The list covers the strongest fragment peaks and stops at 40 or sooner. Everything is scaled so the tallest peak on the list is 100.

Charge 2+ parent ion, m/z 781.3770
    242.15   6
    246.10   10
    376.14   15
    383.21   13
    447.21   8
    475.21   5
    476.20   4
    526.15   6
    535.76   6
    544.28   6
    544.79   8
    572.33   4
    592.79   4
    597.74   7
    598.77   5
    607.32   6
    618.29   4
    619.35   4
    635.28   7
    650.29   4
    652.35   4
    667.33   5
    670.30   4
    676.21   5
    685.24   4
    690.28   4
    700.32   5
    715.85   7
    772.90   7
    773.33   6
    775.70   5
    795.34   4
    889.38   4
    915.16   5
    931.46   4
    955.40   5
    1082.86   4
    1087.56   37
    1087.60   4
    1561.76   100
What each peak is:
y9	1087.56
y9^2+	544.28
y11^2+ +M[Oxidation]V	667.33
y12^2+ +P	715.85
b3 +MPM[Oxidation]	376.14
b4 +V	475.21
b6 +PQ	700.32
y9-17^2+	535.76
a4	447.21
precursor	1561.76
Plausible peptides:
1. MPM[Oxidation]VPQQYPAEVR, probability 65%
2. M[Oxidation]PMVPQQYPAEVR, probability 25%
The doubt is over which residue is modified.
Precursor neutral mass: 1560.739 Da

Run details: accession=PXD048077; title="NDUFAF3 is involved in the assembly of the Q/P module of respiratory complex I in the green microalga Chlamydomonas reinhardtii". The sample originates from Chlamydomonas reinhardtii. The sample: material: purified mitochondria; extract: immunoprecipitation eluate. Enzymatic digestion was performed using trypsin. Instrument for these spectra: Q Exactive.